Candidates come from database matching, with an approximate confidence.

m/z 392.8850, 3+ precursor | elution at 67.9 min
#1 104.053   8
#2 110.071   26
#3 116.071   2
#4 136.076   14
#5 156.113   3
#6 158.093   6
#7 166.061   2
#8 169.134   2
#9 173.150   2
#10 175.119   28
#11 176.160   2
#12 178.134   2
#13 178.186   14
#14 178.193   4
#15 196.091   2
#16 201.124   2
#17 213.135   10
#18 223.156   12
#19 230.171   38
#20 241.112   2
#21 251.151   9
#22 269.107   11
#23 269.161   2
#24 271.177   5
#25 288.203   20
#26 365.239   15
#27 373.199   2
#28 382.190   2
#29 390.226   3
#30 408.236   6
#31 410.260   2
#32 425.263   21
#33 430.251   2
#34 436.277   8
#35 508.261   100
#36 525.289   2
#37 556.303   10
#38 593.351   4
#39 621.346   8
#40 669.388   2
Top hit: [TMT6plex]-YDIMHLR
Match confidence: high, 99%
Formula: C50[13C]4H86N13[15N]O13S
Calculated monoisotopic mass: 1175.6324 Da
Mass error: +0.7 ppm
Share of listed intensity explained: 87%
Cleavages seen: 5 of 6
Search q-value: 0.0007
Protein match: NADH dehydrogenase [ubiquinone] 1 alpha subcomplex subunit 9, mitochondrial (NDUFA9, Q16795)
Position in protein: 89-95
Taxon: Homo sapiens
Measured neutral mass: 1175.633 Da
Peak labels:
#1 104.053   8 = imm M
#2 110.071   26 = imm H
#3 116.071   2 = unassigned
#4 136.076   14 = imm Y
#5 156.113   3 = unassigned
#6 158.093   6 = y1-NH3+
#7 166.061   2 = unassigned
#8 169.134   2 = unassigned
#9 173.150   2 = unassigned
#10 175.119   28 = y1+
#11 176.160   2 = unassigned
#12 178.134   2 = unassigned
#13 178.186   14 = unassigned
#14 178.193   4 = unassigned
#15 196.091   2 = unassigned
#16 201.124   2 = unassigned
#17 213.135   10 = y3++
#18 223.156   12 = int. HL-CO
#19 230.171   38 = intact tag
#20 241.112   2 = int. MH-CO
#21 251.151   9 = int. HL
#22 269.107   11 = int. MH
#23 269.161   2 = unassigned
#24 271.177   5 = y2-NH3+
#25 288.203   20 = y2+
#26 365.239   15 = a1+
#27 373.199   2 = unassigned
#28 382.190   2 = int. IMH
#29 390.226   3 = unassigned
#30 408.236   6 = y3-NH3+
#31 410.260   2 = unassigned
#32 425.263   21 = y3+
#33 430.251   2 = unassigned
#34 436.277   8 = unassigned
#35 508.261   100 = b2+
#36 525.289   2 = unassigned
#37 556.303   10 = y4+
#38 593.351   4 = a3+
#39 621.346   8 = b3+
#40 669.388   2 = y5+

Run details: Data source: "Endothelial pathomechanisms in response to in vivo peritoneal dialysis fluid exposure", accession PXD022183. The analysed material came from Homo sapiens. Proteolytic enzyme: trypsin. Fragmentation was carried out by HCD, with Q Exactive as the instrument.